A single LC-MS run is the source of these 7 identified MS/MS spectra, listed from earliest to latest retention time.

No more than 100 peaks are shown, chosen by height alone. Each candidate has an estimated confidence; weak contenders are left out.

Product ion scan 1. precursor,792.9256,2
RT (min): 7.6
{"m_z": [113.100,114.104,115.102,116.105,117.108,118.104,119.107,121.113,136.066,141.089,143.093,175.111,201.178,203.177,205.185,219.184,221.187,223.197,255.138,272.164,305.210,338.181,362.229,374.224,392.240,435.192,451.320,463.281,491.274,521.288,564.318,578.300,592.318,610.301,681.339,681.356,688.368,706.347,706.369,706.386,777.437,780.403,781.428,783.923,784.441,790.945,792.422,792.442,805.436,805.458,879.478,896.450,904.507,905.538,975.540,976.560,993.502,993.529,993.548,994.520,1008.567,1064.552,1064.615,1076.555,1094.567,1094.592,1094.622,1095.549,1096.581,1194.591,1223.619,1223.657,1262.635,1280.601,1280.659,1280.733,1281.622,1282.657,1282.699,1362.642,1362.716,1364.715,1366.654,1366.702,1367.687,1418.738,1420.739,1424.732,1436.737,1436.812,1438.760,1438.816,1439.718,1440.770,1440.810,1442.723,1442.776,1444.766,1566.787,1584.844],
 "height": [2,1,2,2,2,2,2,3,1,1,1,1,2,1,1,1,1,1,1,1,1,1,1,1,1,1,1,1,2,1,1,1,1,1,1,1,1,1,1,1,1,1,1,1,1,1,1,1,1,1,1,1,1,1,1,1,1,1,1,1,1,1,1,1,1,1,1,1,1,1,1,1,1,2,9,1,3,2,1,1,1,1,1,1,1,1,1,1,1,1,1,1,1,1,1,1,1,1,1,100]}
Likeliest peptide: [iTRAQ8plex]-GESQVVAGTNYR
Match confidence: 90%
Assigned peaks:
114.104,reporter ion
115.102,reporter ion
116.105,reporter ion
117.108,reporter ion
118.104,reporter ion
119.107,reporter ion
121.113,reporter ion
338.181,y2
362.229,b1
435.192,y3-NH3
463.281,a2
491.274,b2
578.300,b3
610.301,y5
681.339,y6
688.368,b4-H2O
706.369,b4
780.403,y7
783.923,parent-H2O++
805.436,b5
879.478,y8
904.507,b6
975.540,b7
1076.555,y10-H2O
1094.567,y10
1223.619,y11

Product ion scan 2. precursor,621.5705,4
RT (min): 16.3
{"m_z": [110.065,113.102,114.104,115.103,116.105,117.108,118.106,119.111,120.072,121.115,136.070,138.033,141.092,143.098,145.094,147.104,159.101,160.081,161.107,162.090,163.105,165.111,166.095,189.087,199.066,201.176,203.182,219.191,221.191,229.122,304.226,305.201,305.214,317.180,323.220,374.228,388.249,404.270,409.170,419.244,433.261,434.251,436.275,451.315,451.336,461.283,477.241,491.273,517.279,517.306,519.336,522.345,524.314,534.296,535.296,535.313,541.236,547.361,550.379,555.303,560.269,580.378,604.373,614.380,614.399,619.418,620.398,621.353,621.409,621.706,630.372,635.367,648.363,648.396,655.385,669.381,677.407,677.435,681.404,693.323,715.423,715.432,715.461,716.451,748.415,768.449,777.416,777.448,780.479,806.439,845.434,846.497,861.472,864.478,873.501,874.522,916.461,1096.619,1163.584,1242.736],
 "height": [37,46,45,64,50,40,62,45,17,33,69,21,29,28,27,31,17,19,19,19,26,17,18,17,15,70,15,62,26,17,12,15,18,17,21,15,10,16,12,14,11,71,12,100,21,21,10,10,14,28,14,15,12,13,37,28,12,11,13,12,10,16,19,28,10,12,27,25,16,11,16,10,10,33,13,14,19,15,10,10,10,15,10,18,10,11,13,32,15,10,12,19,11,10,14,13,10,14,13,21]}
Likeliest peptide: [iTRAQ8plex]-ETIESM[Oxidation]DEQNLSATYK[iTRAQ8plex]
Match confidence: 99%
Assigned peaks:
113.102,reporter ion
114.104,reporter ion
115.103,reporter ion
116.105,reporter ion
117.108,reporter ion
118.106,reporter ion
119.111,reporter ion
121.115,reporter ion
305.214,intact tag
434.251,b1
451.315,y1
535.296,b2
614.380,y2
630.372,b3-H2O
648.396,b3
715.432,y3
768.449,y4-H2O
777.416,b4
864.478,b5
873.501,y5

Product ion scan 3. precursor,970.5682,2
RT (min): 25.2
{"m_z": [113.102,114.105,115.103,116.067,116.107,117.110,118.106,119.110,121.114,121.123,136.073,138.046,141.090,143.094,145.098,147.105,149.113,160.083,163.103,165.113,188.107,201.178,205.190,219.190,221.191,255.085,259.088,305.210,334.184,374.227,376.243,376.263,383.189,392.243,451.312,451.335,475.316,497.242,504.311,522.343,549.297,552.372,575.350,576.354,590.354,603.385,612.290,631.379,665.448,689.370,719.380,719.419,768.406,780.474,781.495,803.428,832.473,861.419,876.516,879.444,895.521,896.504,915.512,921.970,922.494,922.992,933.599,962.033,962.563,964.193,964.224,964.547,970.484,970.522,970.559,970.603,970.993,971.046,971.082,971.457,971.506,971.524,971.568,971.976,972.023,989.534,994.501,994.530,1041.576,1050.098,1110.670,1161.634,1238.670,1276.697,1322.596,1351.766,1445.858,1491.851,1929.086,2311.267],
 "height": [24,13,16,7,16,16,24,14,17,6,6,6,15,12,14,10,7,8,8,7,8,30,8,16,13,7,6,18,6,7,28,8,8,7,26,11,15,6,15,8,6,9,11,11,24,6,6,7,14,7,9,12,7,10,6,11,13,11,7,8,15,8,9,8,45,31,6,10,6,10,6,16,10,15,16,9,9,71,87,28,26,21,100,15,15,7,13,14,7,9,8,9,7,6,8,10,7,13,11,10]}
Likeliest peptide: [iTRAQ8plex]-AVDEITLNDITK[iTRAQ8plex]
Match confidence: 99%
Assigned peaks:
113.102,reporter ion
114.105,reporter ion
115.103,reporter ion
116.107,reporter ion
117.110,reporter ion
118.106,reporter ion
119.110,reporter ion
121.114,reporter ion
305.210,intact tag
376.243,b1
451.312,y1
475.316,b2
504.311,y6++
552.372,y2
590.354,b3
665.448,y3
719.380,b4
780.474,y4
832.473,b5
876.516,y5-H2O
915.512,b6-H2O
962.033,parent-NH3++
970.559,parent++

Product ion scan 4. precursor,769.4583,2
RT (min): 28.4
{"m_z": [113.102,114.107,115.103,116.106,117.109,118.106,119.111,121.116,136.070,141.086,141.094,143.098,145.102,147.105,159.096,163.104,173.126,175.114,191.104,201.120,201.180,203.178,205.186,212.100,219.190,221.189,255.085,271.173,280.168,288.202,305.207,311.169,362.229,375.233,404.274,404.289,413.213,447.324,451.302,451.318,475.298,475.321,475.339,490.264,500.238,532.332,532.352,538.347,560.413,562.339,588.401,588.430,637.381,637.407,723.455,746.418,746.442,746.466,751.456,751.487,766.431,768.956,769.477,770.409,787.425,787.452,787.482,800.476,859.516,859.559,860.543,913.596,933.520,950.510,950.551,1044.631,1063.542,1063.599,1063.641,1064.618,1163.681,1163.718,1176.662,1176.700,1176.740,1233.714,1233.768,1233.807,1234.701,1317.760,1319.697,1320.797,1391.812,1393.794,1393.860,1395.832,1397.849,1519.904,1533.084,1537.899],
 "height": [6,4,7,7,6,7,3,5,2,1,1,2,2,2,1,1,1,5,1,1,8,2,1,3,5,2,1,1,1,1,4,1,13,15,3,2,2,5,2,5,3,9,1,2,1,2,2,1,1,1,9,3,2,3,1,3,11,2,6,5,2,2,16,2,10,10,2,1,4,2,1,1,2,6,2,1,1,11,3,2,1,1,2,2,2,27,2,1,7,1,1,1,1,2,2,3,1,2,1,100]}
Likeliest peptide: [iTRAQ8plex]-GILYPSIDSIR
Match confidence: 99%
Assigned peaks:
113.102,reporter ion
114.107,reporter ion
115.103,reporter ion
116.106,reporter ion
117.109,reporter ion
118.106,reporter ion
119.111,reporter ion
121.116,reporter ion
271.173,y2-NH3
288.202,y2
362.229,b1
375.233,y3
447.324,a2
475.321,b2
490.264,y4
500.238,int. PSIDS
560.413,a3
588.401,b3
751.456,b4
787.425,y7
950.510,y8
1063.599,y9
1163.681,b8
1176.662,y10

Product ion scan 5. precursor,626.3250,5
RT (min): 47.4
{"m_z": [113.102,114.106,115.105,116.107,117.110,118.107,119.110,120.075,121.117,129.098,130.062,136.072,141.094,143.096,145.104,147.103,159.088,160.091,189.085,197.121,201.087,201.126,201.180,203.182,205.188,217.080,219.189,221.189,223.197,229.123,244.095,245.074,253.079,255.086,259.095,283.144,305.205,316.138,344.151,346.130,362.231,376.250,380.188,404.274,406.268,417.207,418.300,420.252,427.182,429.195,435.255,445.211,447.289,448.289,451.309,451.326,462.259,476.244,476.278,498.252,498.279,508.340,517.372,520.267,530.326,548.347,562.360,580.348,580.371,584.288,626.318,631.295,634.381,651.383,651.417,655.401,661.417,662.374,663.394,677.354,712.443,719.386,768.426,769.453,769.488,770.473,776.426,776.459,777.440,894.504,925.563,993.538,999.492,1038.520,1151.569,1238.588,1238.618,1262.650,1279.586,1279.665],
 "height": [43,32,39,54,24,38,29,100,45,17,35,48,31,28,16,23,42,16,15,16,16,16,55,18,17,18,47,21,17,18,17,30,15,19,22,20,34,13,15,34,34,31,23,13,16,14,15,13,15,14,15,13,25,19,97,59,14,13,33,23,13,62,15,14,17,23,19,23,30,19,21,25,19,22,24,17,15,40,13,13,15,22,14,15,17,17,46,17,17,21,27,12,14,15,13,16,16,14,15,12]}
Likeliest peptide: [iTRAQ8plex]-GNWGTQSDEIAQVTDEVVNEAEK[iTRAQ8plex]
Match confidence: 90%
Assigned peaks:
113.102,reporter ion
114.106,reporter ion
115.105,reporter ion
116.107,reporter ion
117.110,reporter ion
118.107,reporter ion
119.110,reporter ion
121.117,reporter ion
362.231,b1
451.326,y1
476.278,b2
562.360,y2-H2O
580.371,y2
626.318,parent^5
634.381,y3-NH3
719.386,b4
993.538,y6
1038.520,y16-NH3++
1279.586,b9

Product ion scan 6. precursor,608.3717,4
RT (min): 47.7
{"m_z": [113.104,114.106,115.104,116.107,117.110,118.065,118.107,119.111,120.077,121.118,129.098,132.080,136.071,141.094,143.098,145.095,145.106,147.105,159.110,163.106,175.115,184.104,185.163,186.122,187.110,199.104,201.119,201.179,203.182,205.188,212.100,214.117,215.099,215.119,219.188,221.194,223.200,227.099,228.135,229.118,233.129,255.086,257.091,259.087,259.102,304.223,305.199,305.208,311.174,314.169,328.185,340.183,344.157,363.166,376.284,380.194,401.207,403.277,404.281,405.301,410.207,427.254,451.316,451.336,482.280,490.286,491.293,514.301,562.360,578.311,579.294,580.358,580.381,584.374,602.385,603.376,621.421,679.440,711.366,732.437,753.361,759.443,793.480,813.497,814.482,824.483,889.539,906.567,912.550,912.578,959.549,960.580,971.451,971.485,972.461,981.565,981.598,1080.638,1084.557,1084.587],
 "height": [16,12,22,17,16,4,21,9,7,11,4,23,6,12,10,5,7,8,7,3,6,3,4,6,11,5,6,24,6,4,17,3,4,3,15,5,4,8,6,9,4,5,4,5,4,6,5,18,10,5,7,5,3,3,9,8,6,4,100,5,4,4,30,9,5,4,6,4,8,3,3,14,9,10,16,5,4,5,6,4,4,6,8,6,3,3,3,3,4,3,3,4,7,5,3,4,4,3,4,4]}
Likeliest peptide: [iTRAQ8plex]-VPTPNVSVVDLVINVEK[iTRAQ8plex]
Match confidence: 99%
Assigned peaks:
113.104,reporter ion
114.106,reporter ion
115.104,reporter ion
116.107,reporter ion
117.110,reporter ion
118.107,reporter ion
119.111,reporter ion
121.118,reporter ion
311.174,int. PNV
376.284,a1
401.207,int. SVVD
404.281,b1
410.207,int. PTPN
427.254,int. VVDL
451.316,y1
562.360,y2-H2O
580.358,y2
584.374,b3-H2O
602.385,b3
679.440,y3
793.480,y4
813.497,b5
889.539,y5-NH3
906.567,y5
912.550,b6
981.565,b7-H2O
1080.638,b8-H2O

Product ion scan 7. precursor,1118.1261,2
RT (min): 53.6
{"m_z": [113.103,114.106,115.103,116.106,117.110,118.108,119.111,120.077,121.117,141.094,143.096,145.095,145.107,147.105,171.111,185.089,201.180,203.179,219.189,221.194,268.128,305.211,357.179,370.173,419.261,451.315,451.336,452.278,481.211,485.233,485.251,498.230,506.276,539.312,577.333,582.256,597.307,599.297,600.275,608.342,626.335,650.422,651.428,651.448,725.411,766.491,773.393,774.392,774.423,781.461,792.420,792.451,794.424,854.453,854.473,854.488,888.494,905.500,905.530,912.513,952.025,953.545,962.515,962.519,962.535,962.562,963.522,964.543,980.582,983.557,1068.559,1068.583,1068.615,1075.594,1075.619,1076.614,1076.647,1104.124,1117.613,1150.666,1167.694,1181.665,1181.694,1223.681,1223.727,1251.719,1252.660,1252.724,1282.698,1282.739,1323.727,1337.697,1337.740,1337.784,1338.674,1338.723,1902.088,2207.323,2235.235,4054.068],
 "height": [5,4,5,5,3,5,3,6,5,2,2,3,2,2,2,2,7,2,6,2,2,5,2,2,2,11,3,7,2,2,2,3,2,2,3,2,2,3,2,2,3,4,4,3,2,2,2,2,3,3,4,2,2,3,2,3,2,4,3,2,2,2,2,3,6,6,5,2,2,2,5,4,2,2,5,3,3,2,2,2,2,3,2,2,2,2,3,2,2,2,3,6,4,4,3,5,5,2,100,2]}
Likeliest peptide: [iTRAQ8plex]-FSSVEVDLAAMMAQK[iTRAQ8plex]
Match confidence: 90%
Assigned peaks:
113.103,reporter ion
114.106,reporter ion
115.103,reporter ion
116.106,reporter ion
117.110,reporter ion
118.108,reporter ion
119.111,reporter ion
121.117,reporter ion
305.211,intact tag
451.315,y1
452.278,b1
539.312,b2
608.342,b3-H2O
626.335,b3
650.422,y3
725.411,b4
781.461,y4
854.453,b5
912.513,y5
953.545,b6
1068.559,b7
1252.660,b9
1282.698,y9
1323.727,b10

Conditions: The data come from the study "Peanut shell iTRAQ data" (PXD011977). The sample comes from Arachis hypogaea. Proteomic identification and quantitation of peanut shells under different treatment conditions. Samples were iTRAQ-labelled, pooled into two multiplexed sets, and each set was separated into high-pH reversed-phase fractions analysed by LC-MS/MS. Recorded for this sample: run type: fraction series; material: shell; extract: high-pH reversed-phase peptide fraction; itraq channels: mixed treatment conditions. Enzymatic digestion was performed using trypsin. Spectra from TripleTOF 5600.